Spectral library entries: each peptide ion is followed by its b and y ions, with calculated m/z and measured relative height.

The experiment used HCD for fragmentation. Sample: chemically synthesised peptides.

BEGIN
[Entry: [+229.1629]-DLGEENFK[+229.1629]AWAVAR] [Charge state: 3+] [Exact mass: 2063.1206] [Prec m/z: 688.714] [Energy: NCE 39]
         m/z       height          ion
     175.119          999           y1
     345.197          699           b1
     860.473          519        y13^2
     731.901          400         b9^2
     696.382          360         b8^2
     644.345          270           b4
     673.378          230           y6
     458.281          200           b2
     824.940          190        b10^2
     646.377          170         y9^2
     945.512          170        b13^2
     416.262          160           y4
     602.341          160           y5
     246.156          150           y2
     515.303          150           b3
     773.388          150           b5
     710.899          140        y10^2
     803.931          140        y12^2
     909.993          130        b12^2
     887.431          120           b6
     589.356           90         y8^2
     515.822           60         y7^2
    1034.499           50           b7
     775.420           40        y11^2
    1030.636           30           y7
    1177.704           10           y8
END

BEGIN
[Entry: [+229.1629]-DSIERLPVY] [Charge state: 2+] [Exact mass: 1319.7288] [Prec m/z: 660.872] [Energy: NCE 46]
         m/z       height          ion
     545.313          999           b3
     432.229          914           b2
     674.356          733           b4
     345.197          500           b1
     415.732          478         b5^2
     976.546          351           y8
     378.202          202           y3
     647.388          181           y5
     281.150          117           y2
     182.081           64           y1
     520.801           42         b7^2
     889.514           42           y7
     491.286           32           y4
     776.430           32           y6
     472.274           21         b6^2
     830.457           21           b5
     570.335           11         b8^2
END

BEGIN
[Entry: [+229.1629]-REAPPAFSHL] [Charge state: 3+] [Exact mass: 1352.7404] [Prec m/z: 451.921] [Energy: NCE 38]
         m/z       height          ion
     426.250          999         b6^2
     499.785          639         b7^2
     390.732          509         b5^2
     342.206          450         b4^2
     543.301          380         b8^2
     269.161          270           y2
     851.494          210           b6
     258.161          130         b2^2
     293.679          130         b3^2
     193.639           80         b1^2
     586.351           70           b3
     356.193           60           y3
     132.102           50           y1
     515.314           50           b2
     671.351           50           y6
     386.271           40           b1
     998.562           30           b7
     503.261           20           y4
     574.298           20           y5
     768.404           20           y7
    1085.594           20           b8
     336.179           10         y6^2
     384.706           10         y7^2
END

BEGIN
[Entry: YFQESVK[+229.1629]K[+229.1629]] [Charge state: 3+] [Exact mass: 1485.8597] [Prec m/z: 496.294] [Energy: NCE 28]
         m/z       height          ion
     588.871          999         y6^2
     524.842          659         y5^2
     460.321          390         y4^2
     367.270          220         y2^2
     376.276          160           y1
     416.805          140         y3^2
     311.139          130           b2
     662.405          120         y7^2
     439.198           60           b3
END

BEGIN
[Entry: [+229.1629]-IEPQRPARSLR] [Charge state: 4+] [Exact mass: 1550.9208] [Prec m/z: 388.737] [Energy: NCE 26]
         m/z       height          ion
     360.884          999         y9^3
     472.297          450           b2
     343.254          170           b1
     350.217          140         y6^2
     393.238           60         b8^3
     175.119           50           y1
     375.235           30           y3
     427.258           30         b5^2
     459.944           30        b10^3
     422.249           20         b9^3
     511.303           20         b7^2
     540.823           20         y9^2
     605.344           20        y10^2
     233.814           10         y6^3
     288.203           10           y2
     403.899           10        y10^3
     569.350           10           b3
END

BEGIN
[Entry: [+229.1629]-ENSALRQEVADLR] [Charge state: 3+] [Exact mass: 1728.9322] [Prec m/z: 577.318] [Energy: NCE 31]
         m/z       height          ion
     721.875          999        b11^2
     288.203          639           y2
     175.119           40           y1
     579.309           30         b8^2
     686.371           30        y12^2
     450.759           20         b6^2
     631.325           20           b4
     664.362           20        b10^2
     744.409           20           b5
     778.418           20        b12^2
     560.288           10           b3
     573.336           10           y5
     628.843           10         b9^2
     629.349           10        y11^2
     830.437           10           y7
END

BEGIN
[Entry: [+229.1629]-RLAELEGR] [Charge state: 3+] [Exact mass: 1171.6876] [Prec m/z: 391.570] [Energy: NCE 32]
         m/z       height          ion
     232.140          999           y2
     474.267          799           y4
     471.285          789         b6^2
     361.183          769           y3
     350.221          649         b4^2
     193.639          390         b1^2
     603.310          390           y5
     499.795          380         b7^2
     406.763          340         b5^2
     175.119          250           y1
     674.347          250           y6
     787.431          160           y7
     285.700           90         b3^2
     699.435           70           b4
     237.637           60         y4^2
END

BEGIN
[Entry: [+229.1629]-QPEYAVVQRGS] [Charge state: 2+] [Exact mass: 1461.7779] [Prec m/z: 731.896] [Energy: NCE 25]
         m/z       height          ion
     358.229          999           b1
    1105.564          410          y10
     650.864          200         b9^2
     584.324           70           b3
     679.375           60        b10^2
     917.493           60           b6
     879.468           50           y8
    1016.561           50           b7
     716.405           40           y7
     818.425           40           b5
     546.299           30           y5
     553.285           30        y10^2
     447.231           20           y4
     747.387           20           b4
    1144.620           20           b8
     319.172           10           y3
END

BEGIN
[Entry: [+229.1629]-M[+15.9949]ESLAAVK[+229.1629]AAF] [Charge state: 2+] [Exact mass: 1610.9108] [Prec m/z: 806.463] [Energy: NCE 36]
         m/z       height          ion
     665.418          999           y4
     906.561          746           y7
     835.524          637           y6
     764.487          538           y5
    1106.677          450           y9
    1235.720          439          y10
    1019.645          373           y8
     848.439          274           b6
     652.886          252         b8^2
     688.405          241         b9^2
     777.401          220           b5
     723.923          209        b10^2
     706.364          176           b4
     947.507          165           b7
     506.248          143           b2
     593.280          143           b3
     377.206          121           b1
    1375.802           55           b9
    1304.765           44           b8
     166.086           22           y1
END